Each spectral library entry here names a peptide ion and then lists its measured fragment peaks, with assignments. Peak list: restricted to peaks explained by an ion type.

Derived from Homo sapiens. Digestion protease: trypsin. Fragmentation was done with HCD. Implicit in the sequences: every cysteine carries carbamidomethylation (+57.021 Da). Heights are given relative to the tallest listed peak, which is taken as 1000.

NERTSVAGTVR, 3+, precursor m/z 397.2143
- mz 129.066 abund 26 (int(AG))
- mz 158.093 abund 42 (y1-NH3)
- mz 159.077 abund 27 (int(GT))
- mz 175.119 abund 278 (y1)
- mz 207.627 abund 51 (y4-H2O++)
- mz 216.098 abund 25 (a2)
- mz 230.114 abund 40 (int(AGT))
- mz 243.146 abund 91 (y5-H2O++)
- mz 257.162 abund 85 (y2-NH3)
- mz 274.188 abund 93 (y2)
- mz 285.636 abund 41 (b5-H2O++)
- mz 375.237 abund 138 (y3)
- mz 400.195 abund 52 (b3)
- mz 414.247 abund 130 (y4-H2O)
- mz 415.236 abund 58 (y4-NH3)
- mz 432.258 abund 865 (y4)
- mz 473.247 abund 29 (a4)
- mz 473.777 abund 81 (y9++)
- mz 484.219 abund 35 (b4-NH3)
- mz 485.285 abund 91 (y5-H2O)
- mz 486.274 abund 45 (y5-NH3)
- mz 501.242 abund 76 (b4)
- mz 503.296 abund 1000 (y5)
- mz 538.298 abund 90 (y10++)
- mz 560.281 abund 192 (a5)
- mz 570.266 abund 226 (b5-H2O)
- mz 571.254 abund 175 (b5-NH3)
- mz 588.276 abund 570 (b5)
- mz 602.364 abund 61 (y6)
- mz 659.348 abund 289 (a6)
- mz 670.319 abund 69 (b6-NH3)
- mz 687.344 abund 253 (b6)
Confidence in the match: 99%

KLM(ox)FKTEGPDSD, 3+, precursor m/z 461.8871
- mz 134.045 abund 1000 (y1)
- mz 203.067 abund 200 (y2-H2O)
- mz 221.077 abund 426 (y2)
- mz 242.187 abund 94 (b2)
- mz 389.221 abund 149 (b3)
- mz 439.227 abund 81 (b7-NH3++)
- mz 467.247 abund 181 (b8-H2O++)
- mz 476.253 abund 252 (b8++)
- mz 536.289 abund 183 (b4)
- mz 582.292 abund 381 (b10++)
- mz 616.802 abund 86 (b11-H2O++)
- mz 664.385 abund 123 (b5)
- mz 951.499 abund 88 (b8)
Confidence in the match: 99%

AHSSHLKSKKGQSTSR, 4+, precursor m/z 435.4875
- mz 175.119 abund 68 (y1)
- mz 181.109 abund 292 (a2)
- mz 209.104 abund 633 (b2)
- mz 216.135 abund 126 (int(KS))
- mz 225.099 abund 158 (int(HS))
- mz 242.187 abund 46 (int(LK))
- mz 251.151 abund 58 (int(HL))
- mz 260.618 abund 127 (b5++)
- mz 262.152 abund 61 (y2)
- mz 294.120 abund 97 (int(HSS-H2O))
- mz 296.137 abund 54 (b3)
- mz 312.131 abund 215 (int(HSS))
- mz 344.230 abund 64 (int(KSK))
- mz 363.201 abund 133 (y3)
- mz 369.550 abund 58 (y10+++)
- mz 382.208 abund 180 (y7++)
- mz 407.241 abund 116 (y11+++)
- mz 417.730 abund 708 (y15++++)
- mz 417.980 abund 804 (y15++++ isotope)
- mz 430.987 abund 250 (precursor-H2O++++)
- mz 431.238 abund 255 (precursor-H2O++++ isotope)
- mz 446.255 abund 117 (y8++)
- mz 449.191 abund 146 (int(HSSH))
- mz 450.232 abund 457 (y4)
- mz 452.929 abund 209 (y12+++)
- mz 453.262 abund 217 (y12+++ isotope)
- mz 472.327 abund 46 (int(KSKK))
- mz 481.940 abund 133 (y13+++)
- mz 489.771 abund 516 (y9++)
- mz 492.233 abund 85 (a5)
- mz 502.217 abund 105 (b5-H2O)
- mz 510.951 abund 1000 (y14+++)
- mz 520.227 abund 261 (b5)
- mz 544.812 abund 78 (y10-H2O++)
- mz 545.306 abund 111 (y10-NH3++)
- mz 553.819 abund 694 (y10++)
- mz 556.637 abund 136 (y15+++)
- mz 578.290 abund 121 (y5)
- mz 610.361 abund 314 (y11++)
- mz 618.286 abund 63 (y6-NH3)
- mz 635.312 abund 746 (y6)
- mz 678.887 abund 51 (y12++)
- mz 763.406 abund 303 (y7)
- mz 891.499 abund 66 (y8)
- mz 978.532 abund 145 (y9)
Confidence in the match: 99%